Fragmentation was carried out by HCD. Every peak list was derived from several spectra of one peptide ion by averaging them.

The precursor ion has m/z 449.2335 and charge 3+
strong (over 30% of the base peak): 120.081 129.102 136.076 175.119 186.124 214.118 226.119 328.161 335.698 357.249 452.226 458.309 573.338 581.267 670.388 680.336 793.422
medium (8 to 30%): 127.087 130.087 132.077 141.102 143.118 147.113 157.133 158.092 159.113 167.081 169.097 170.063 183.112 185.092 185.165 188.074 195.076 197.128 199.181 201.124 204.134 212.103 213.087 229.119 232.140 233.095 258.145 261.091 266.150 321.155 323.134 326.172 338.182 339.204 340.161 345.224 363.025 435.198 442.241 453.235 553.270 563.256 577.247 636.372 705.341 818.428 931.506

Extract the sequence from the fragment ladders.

Given a precursor m/z of 449.2335 and a charge of 3+, the neutral mass equals 1344.679 Da.

y series, read from the C-terminus, beginning at water plus a proton (19.018):
y1 175.119: +156.101 = R
y2 338.182: +163.063 = Y
y3 452.226: +114.044 = N
y4 581.267: +129.041 = E
y5 680.336: +99.069 = V
y6 793.422: +113.086 = L/I
End of the y ladder to MH+: 552.26 = a stretch that the mass alone does not identify

b ladder (N-terminus first), start = proton (1.007):
b2 214.118: +213.111 = a gap that fits G + R, or N + V (order open)
b3 328.161: +114.043 = N
b5 553.270: +225.109 = a gap that fits P + Q (order open)

That gives [213.111 Da]N[225.109 Da]LVENYR; these steps do not settle the rest. Mass does not tell L from I, so L stands for either.

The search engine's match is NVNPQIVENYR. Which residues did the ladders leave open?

NV weighs 213.111, for the gap of 213.111.
PQ weighs 225.111, for the gap of 225.109.
Its calculated mass is 1344.679 Da, and the precursor gives 1344.679.

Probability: 99%
Fragment ions:
136.076 → imm. Y
158.092 → y1-NH3
175.119 → y1
186.124 → a2
214.118 → b2
321.155 → y2-NH3
328.161 → b3
338.182 → y2
339.204 → int. PQI
340.161 → int. NPQ
435.198 → y3-NH3
452.226 → y3
453.235 → y3+i
553.270 → b5
563.256 → y4-H2O
581.267 → y4
680.336 → y5
793.422 → y6